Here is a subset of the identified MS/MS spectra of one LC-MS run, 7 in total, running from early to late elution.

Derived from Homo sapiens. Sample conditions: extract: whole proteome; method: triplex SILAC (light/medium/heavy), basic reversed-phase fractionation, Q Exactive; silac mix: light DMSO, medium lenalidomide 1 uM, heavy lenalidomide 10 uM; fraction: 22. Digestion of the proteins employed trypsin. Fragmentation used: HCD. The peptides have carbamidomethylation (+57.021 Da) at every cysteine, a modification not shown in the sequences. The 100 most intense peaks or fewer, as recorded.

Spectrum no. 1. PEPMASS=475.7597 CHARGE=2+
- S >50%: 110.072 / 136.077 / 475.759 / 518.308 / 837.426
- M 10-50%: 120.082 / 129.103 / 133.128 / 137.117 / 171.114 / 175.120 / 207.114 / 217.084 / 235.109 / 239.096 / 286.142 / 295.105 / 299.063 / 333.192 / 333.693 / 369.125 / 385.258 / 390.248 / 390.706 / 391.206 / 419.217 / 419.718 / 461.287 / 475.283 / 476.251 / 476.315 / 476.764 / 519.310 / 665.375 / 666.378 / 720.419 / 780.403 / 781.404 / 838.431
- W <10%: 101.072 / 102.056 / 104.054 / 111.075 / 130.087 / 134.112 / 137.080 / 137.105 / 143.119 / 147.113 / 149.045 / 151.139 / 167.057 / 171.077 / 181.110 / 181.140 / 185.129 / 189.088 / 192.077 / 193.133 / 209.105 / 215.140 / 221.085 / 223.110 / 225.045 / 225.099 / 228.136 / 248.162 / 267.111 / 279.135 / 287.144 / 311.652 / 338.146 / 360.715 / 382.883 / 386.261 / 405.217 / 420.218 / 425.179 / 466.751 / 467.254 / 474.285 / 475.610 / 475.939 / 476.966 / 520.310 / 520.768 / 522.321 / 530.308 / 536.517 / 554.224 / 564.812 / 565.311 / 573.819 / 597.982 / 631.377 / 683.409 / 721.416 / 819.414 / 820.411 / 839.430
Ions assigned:
y1 +R: 175.120
y3 +SK: 390.248
y4 +A: 461.287
y5 +G: 518.308
y6 +F: 665.375
y6^2+: 333.192
y7 +D: 780.403
y7^2+: 390.706
y8 +G: 837.426
y8^2+: 419.217
b2 +LG: 171.114
b3 +D: 286.142
y8-H2O: 819.414
a2: 143.119
precursor-H2O^2+: 466.751
precursor^2+: 475.759
imm(F): 120.082
b3 13C: 287.144
y6^2+ 13C: 333.693
y7^2+ 13C: 391.206
y8^2+ 13C: 419.718
y8^2+ 13C2: 420.218
precursor-H2O^2+ 13C: 467.254
y5 13C: 519.310
y5 13C2: 520.310
y6 13C: 666.378
y7 13C: 781.404
y8-H2O 13C: 820.411
y8 13C: 838.431
y8 13C2: 839.430
Proposed sequence: LGDFGASKR
Confidence: confident, 99%
Monoisotopic mass: 949.4981 Da

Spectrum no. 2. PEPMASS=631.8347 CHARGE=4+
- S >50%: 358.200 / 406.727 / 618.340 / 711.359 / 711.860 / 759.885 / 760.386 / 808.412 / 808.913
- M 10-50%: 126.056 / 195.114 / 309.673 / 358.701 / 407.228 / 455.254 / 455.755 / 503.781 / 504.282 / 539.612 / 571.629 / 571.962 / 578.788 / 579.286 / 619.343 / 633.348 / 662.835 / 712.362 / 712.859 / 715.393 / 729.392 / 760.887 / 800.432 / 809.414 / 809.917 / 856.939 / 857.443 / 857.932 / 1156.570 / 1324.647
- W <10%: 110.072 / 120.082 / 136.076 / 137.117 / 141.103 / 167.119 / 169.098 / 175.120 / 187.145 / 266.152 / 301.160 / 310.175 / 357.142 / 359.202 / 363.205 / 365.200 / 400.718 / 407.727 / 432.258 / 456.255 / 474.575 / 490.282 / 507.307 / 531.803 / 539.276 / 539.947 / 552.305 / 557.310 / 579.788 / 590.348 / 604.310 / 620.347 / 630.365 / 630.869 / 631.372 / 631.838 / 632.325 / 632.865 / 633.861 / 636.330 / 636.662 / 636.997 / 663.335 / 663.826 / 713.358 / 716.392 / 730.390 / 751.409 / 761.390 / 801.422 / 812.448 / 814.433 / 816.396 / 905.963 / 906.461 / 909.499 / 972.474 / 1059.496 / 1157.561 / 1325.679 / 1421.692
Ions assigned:
y1 +R: 175.120
y3 +KE: 432.258
y6 +PAE: 729.392
y6^2+: 365.200
y7 +A: 800.432
y7^2+: 400.718
y9 +GD: 972.474
y11 +PS: 1156.570
y11^2+: 578.788
y13 +PA: 1324.647
y13^2+: 662.835
y14^2+ +P: 711.359
y14^3+: 474.575
y15^2+ +P: 759.885
y16^2+ +P: 808.412
y16^3+: 539.276
y17^2+ +P: 856.939
y17^3+: 571.629
y19^3+ +PP: 636.330
b4: 490.282
b5 +Q: 618.340
b5^2+: 309.673
b6 +P: 715.393
b6^2+: 358.200
b7 +P: 812.448
b7^2+: 406.727
b8 +P: 909.499
b8^2+: 455.254
b9^2+ +P: 503.781
b10^2+ +P: 552.305
b5-NH3^2+: 301.160
a5: 590.348
int(PA-CO): 141.103
int(PP-CO): 167.119
int(PA): 169.098
int(PP): 195.114
int(PPA): 266.152
int(PSGD): 357.142
int(PPPA): 363.205
int(PPPPPA): 557.310
imm(F): 120.082
b5^2+ 13C: 310.175
b6^2+ 13C: 358.701
b6^2+ 13C2: 359.202
b7^2+ 13C: 407.228
b7^2+ 13C2: 407.727
b8^2+ 13C: 455.755
b8^2+ 13C2: 456.255
b9^2+ 13C: 504.282
y16^3+ 13C: 539.612
y16^3+ 13C2: 539.947
y17^3+ 13C: 571.962
y11^2+ 13C: 579.286
y11^2+ 13C2: 579.788
b5 13C: 619.343
b5 13C2: 620.347
y19^3+ 13C: 636.662
y19^3+ 13C2: 636.997
y13^2+ 13C: 663.335
y14^2+ 13C: 711.860
y14^2+ 13C2: 712.362
y14^2+ 13C3: 712.859
b6 13C: 716.392
y6 13C: 730.390
y15^2+ 13C: 760.386
y15^2+ 13C2: 760.887
y15^2+ 13C3: 761.390
y16^2+ 13C: 808.913
y16^2+ 13C2: 809.414
y16^2+ 13C3: 809.917
y17^2+ 13C: 857.443
Proposed sequence: SRVFQPPPPPPPAPSGDAPAEKER
Confidence: confident, 99%
Monoisotopic mass: 2523.2870 Da
Source protein: Neurabin-2 (PPP1R9B, Q96SB3)

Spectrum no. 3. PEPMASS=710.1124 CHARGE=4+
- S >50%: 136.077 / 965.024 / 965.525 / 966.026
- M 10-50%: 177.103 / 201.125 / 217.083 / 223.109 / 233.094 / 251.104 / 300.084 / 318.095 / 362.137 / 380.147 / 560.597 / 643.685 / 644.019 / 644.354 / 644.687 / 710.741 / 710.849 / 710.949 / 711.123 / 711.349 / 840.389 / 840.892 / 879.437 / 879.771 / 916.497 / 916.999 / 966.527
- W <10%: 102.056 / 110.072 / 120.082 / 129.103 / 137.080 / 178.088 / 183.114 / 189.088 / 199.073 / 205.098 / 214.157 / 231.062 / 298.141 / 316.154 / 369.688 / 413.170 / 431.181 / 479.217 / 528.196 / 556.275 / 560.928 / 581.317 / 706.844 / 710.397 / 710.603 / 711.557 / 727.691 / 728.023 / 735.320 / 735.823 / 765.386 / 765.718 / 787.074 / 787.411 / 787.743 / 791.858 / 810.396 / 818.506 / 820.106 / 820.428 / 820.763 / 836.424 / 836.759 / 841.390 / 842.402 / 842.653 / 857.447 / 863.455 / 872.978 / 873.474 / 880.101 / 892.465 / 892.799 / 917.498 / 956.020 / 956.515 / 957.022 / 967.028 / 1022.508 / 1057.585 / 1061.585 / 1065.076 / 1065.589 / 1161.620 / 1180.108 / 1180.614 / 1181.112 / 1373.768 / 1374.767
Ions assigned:
y8: 818.506
y10 +NE: 1061.585
y13 +PSK: 1373.768
y17^2+: 872.978
y18^2+ +S: 916.497
y19^2+ +P: 965.024
y19^3+: 643.685
y21^2+ +SL: 1065.076
y23^2+ +DD: 1180.108
y23^3+: 787.074
y24^3+ +V: 820.106
b2 +YS: 251.104
b3 +E: 380.147
b4 +V: 479.217
y1-H2O: 129.103
y19-H2O^2+: 956.020
b2-H2O: 233.094
b3-H2O: 362.137
a2: 223.109
int(SL-H2O): 183.114
int(SE-CO): 189.088
int(SE-H2O): 199.073
int(SL): 201.125
int(SE): 217.083
int(DD): 231.062
int(SEV-H2O): 298.141
int(DDS-H2O): 300.084
int(SEV): 316.154
int(DDS): 318.095
int(SEVD): 431.181
int(PSKNE): 556.275
imm(E): 102.056
imm(Y): 136.077
imm(Y) 13C: 137.080
y19^3+ 13C: 644.019
y19^3+ 13C2: 644.354
y19^3+ 13C3: 644.687
y23^3+ 13C: 787.411
y23^3+ 13C2: 787.743
y17^2+ 13C: 873.474
y18^2+ 13C: 916.999
y18^2+ 13C2: 917.498
y19-H2O^2+ 13C: 956.515
y19-H2O^2+ 13C2: 957.022
y19^2+ 13C: 965.525
y19^2+ 13C2: 966.026
y19^2+ 13C3: 966.527
y23^2+ 13C: 1180.614
y23^2+ 13C2: 1181.112
y13 13C: 1374.767
Proposed sequence: YSEVDDSLPSGGEKPSKNETGLLSSIK
Confidence: confident, 99%
Monoisotopic mass: 2836.3978 Da
Source protein: CTD small phosphatase-like protein 2 (CTDSPL2, Q05D32)

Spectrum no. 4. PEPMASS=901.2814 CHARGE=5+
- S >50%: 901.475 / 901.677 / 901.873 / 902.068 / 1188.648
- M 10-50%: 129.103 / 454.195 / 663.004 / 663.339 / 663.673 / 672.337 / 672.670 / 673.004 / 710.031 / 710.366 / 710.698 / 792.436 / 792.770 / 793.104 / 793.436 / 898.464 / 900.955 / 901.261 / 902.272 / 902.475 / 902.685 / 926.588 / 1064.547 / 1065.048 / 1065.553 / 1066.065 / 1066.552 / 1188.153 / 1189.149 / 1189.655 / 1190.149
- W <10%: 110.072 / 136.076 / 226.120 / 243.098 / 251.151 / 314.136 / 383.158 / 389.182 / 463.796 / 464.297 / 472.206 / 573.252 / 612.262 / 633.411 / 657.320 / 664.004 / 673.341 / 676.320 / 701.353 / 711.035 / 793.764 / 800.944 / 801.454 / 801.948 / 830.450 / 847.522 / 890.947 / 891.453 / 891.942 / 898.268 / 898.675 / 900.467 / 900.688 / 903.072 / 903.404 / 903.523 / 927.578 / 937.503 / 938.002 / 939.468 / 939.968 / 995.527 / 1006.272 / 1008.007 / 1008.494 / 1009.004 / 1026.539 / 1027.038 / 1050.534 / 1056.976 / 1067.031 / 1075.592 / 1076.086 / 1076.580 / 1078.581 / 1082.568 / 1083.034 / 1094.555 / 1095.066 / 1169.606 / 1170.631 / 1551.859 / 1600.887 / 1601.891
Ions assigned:
y8: 926.588
y8^2+: 463.796
y13: 1600.887
y13^2+: 800.944
y16^2+ +SSV: 937.503
y18^2+ +YI: 1075.592
y20^2+ +PQ: 1188.153
y20^3+: 792.436
b10: 995.527
b17^2+: 890.947
b18^2+ +P: 939.468
b19^2+ +H: 1008.007
b19^3+: 672.337
b20^2+ +I: 1064.547
b20^3+: 710.031
y1-H2O: 129.103
int(PQY): 389.182
imm(H): 110.072
imm(Y): 136.076
y8^2+ 13C: 464.297
b19^3+ 13C: 672.670
b19^3+ 13C2: 673.004
b19^3+ 13C3: 673.341
b20^3+ 13C: 710.366
b20^3+ 13C2: 710.698
b20^3+ 13C3: 711.035
y20^3+ 13C: 792.770
y20^3+ 13C2: 793.104
y20^3+ 13C3: 793.436
b17^2+ 13C: 891.453
y16^2+ 13C: 938.002
b18^2+ 13C: 939.968
b20^2+ 13C: 1065.048
b20^2+ 13C2: 1065.553
y18^2+ 13C: 1076.086
y18^2+ 13C2: 1076.580
y20^2+ 13C: 1188.648
y20^2+ 13C2: 1189.149
y20^2+ 13C3: 1189.655
y13 13C: 1601.891
Proposed sequence: KLGNAPAEVDEEGKDINPHIPQYISSVPWYIDPSKRPTLK
Confidence: probable, 90%
Monoisotopic mass: 4501.3282 Da
Source protein: Pre-mRNA-splicing factor SLU7 (SLU7, O95391)

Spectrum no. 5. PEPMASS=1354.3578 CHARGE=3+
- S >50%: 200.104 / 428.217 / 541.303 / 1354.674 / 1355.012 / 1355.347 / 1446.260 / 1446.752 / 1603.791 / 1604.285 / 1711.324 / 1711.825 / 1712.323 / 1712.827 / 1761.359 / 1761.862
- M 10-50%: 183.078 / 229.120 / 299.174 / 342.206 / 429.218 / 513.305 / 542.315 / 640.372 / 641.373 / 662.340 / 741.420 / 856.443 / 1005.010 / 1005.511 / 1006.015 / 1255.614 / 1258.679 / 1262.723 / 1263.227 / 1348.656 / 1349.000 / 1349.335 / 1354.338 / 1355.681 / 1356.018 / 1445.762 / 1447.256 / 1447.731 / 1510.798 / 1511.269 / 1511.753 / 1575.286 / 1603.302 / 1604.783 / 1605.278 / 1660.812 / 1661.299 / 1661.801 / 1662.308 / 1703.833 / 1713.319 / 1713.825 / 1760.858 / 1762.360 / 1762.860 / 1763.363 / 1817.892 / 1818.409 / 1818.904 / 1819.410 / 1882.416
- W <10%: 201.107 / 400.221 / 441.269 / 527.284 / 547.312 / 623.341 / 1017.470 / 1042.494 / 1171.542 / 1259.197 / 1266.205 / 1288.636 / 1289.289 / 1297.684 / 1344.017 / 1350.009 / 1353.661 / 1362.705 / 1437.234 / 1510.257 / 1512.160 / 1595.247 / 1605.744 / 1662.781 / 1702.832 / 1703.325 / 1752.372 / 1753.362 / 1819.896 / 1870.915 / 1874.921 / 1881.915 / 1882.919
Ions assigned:
y5: 547.312
y6 +D: 662.340
y9 +PEE: 1017.470
y19^2+: 1005.010
y27^2+: 1445.762
y28^2+ +E: 1510.257
y30^2+ +GE: 1603.302
y31^2+ +D: 1660.812
y32^2+ +T: 1711.324
y33^2+ +V: 1760.858
y35^2+ +EI: 1881.915
b2 +AQ: 200.104
b3 +V: 299.174
b4 +E: 428.217
b5 +I: 541.303
b6 +V: 640.372
b7 +T: 741.420
b8 +D: 856.443
b10 +GE: 1042.494
b11 +E: 1171.542
b27^2+: 1437.234
y32-NH3^2+: 1702.832
y33-NH3^2+: 1752.372
b2-NH3: 183.078
b6-NH3: 623.341
a4: 400.221
a5: 513.305
precursor-NH3^3+: 1348.656
int(VE): 229.120
int(VEI): 342.206
int(VEIV): 441.269
b2 13C: 201.107
b4 13C: 429.218
b6 13C: 641.373
y19^2+ 13C: 1005.511
y19^2+ 13C2: 1006.015
precursor-NH3^3+ 13C: 1349.000
precursor-NH3^3+ 13C2: 1349.335
y27^2+ 13C: 1446.260
y27^2+ 13C2: 1446.752
y27^2+ 13C3: 1447.256
y30^2+ 13C: 1603.791
y30^2+ 13C2: 1604.285
y30^2+ 13C3: 1604.783
y32-NH3^2+ 13C: 1703.325
y32-NH3^2+ 13C2: 1703.833
y32^2+ 13C: 1711.825
y32^2+ 13C2: 1712.323
y32^2+ 13C3: 1712.827
y33^2+ 13C: 1761.359
y33^2+ 13C2: 1761.862
y33^2+ 13C3: 1762.360
y35^2+ 13C: 1882.416
y35^2+ 13C2: 1882.919
Proposed sequence: AQVEIVTDGEEPAEMIQVLGPKPALKEGNPEEDLTADK
Confidence: probable, 90%
Monoisotopic mass: 4060.0198 Da
Source protein: Macrophage-capping protein (CAPG, P40121)

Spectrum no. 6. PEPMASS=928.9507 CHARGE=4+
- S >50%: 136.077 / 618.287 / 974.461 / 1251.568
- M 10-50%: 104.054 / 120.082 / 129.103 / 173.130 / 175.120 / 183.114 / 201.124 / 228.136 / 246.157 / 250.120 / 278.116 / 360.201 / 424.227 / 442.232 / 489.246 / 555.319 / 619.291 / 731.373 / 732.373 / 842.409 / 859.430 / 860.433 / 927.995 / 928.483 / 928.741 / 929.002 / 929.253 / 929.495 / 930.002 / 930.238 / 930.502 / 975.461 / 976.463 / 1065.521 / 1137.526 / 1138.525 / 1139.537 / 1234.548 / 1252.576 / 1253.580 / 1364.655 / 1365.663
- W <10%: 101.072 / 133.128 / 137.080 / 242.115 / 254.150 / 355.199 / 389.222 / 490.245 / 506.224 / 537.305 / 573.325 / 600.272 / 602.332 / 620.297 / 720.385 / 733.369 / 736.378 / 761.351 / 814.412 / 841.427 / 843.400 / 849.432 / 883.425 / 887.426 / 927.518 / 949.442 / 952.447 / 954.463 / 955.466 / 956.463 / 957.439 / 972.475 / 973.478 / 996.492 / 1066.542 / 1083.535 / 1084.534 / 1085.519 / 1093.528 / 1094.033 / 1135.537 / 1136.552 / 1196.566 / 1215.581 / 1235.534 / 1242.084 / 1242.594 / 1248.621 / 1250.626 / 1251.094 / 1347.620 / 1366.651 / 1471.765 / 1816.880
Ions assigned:
y1 +R: 175.120
y2 +A: 246.157
y3 +N: 360.201
y4 +E: 489.246
y5 +E: 618.287
y6 +L: 731.373
y7 +Q: 859.430
y8 +D: 974.461
y9 +Y: 1137.526
y10 +N: 1251.568
y11 +I: 1364.655
y14^2+ +TGY: 843.400
y16^2+ +PD: 949.442
b2 +IS: 201.124
b6: 573.325
b7 +F: 720.385
b9 +FE: 996.492
b10 +S: 1083.535
b20^2+: 1093.528
y5-H2O: 600.272
y7-H2O: 841.427
y7-NH3: 842.409
y8-H2O: 956.463
y8-NH3: 957.439
y10-NH3: 1234.548
y11-NH3: 1347.620
b2-H2O: 183.114
b3-H2O: 254.150
b4-H2O: 355.199
b5-H2O: 442.232
b6-H2O: 555.319
b10-H2O: 1065.521
b11-H2O: 1196.566
b20-H2O^2+: 1084.534
a2: 173.130
int(IN): 228.136
int(NY-CO): 250.120
int(NY): 278.116
int(PYK): 389.222
int(INYD): 506.224
int(PYKVN): 602.332
imm(Q): 101.072
imm(M): 104.054
imm(F): 120.082
imm(Y): 136.077
imm(Y) 13C: 137.080
y5 13C: 619.291
y5 13C2: 620.297
y6 13C: 732.373
y6 13C2: 733.369
y7 13C: 860.433
y8 13C: 975.461
y8 13C2: 976.463
b20^2+ 13C: 1094.033
y9 13C: 1138.525
y9 13C2: 1139.537
y10 13C: 1252.576
y10 13C2: 1253.580
y11 13C: 1365.663
Proposed sequence: ISATSIFFESMPYKVNPDTGYINYDQLEENAR
Confidence: confident, 99%
Monoisotopic mass: 3711.7403 Da
Source protein: Serine hydroxymethyltransferase, cytosolic (SHMT1, P34896)

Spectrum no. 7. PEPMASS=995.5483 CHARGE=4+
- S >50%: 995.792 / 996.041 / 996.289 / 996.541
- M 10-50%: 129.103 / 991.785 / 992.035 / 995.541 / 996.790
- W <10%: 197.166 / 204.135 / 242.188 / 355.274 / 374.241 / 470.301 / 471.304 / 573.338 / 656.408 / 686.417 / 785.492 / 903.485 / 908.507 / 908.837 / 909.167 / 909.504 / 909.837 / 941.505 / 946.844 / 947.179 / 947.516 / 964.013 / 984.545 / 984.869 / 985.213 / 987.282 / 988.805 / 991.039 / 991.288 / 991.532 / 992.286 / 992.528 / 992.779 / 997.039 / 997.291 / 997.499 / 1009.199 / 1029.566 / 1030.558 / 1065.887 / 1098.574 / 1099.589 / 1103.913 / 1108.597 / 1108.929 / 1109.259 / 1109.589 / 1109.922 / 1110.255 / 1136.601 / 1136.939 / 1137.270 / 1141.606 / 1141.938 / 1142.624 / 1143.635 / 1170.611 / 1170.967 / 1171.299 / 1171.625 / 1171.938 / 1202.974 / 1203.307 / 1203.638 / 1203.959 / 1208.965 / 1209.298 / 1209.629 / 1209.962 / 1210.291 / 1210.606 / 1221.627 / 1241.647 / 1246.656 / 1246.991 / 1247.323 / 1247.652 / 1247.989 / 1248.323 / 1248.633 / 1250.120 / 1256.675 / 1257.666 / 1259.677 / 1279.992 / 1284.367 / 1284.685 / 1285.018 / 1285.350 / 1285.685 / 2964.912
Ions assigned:
y2 +GK: 204.135
y4 +GI: 374.241
y6 +AQ: 573.338
y7 +I: 686.417
y8 +V: 785.492
y10 +ED: 1029.566
y11 +I: 1142.624
y12 +N: 1256.675
y26^3+: 946.844
y31^3+: 1108.597
y33^3+ +SV: 1170.611
y34^3+ +D: 1208.965
y35^3+ +L: 1246.656
y36^3+ +I: 1284.367
b2 +KI: 242.188
b3 +L: 355.274
b4 +D: 470.301
b6 +SV: 656.408
b11: 1141.606
b18^2+: 991.532
b25^3+: 908.507
b30^3+: 1098.574
b34^3+: 1221.627
y1-H2O: 129.103
precursor-H2O^4+: 991.039
precursor-NH3^4+: 991.288
precursor^4+: 995.541
b4 13C: 471.304
b25^3+ 13C: 908.837
b25^3+ 13C2: 909.167
b25^3+ 13C3: 909.504
y26^3+ 13C: 947.179
y26^3+ 13C2: 947.516
b18^2+ 13C: 992.035
b18^2+ 13C2: 992.528
precursor^4+ 13C: 995.792
precursor^4+ 13C2: 996.041
precursor^4+ 13C3: 996.289
y31^3+ 13C: 1108.929
y31^3+ 13C2: 1109.259
y31^3+ 13C3: 1109.589
y11 13C: 1143.635
y34^3+ 13C: 1209.298
y34^3+ 13C2: 1209.629
y34^3+ 13C3: 1209.962
y35^3+ 13C: 1246.991
y35^3+ 13C2: 1247.323
y35^3+ 13C3: 1247.652
Proposed sequence: KILDSVGIEADDDRLNKVISELNGKNIEDVIAQGIGK
Confidence: confident, 99%
Monoisotopic mass: 3978.1273 Da
Source protein: Large ribosomal subunit protein P2 (RPLP2, P05387)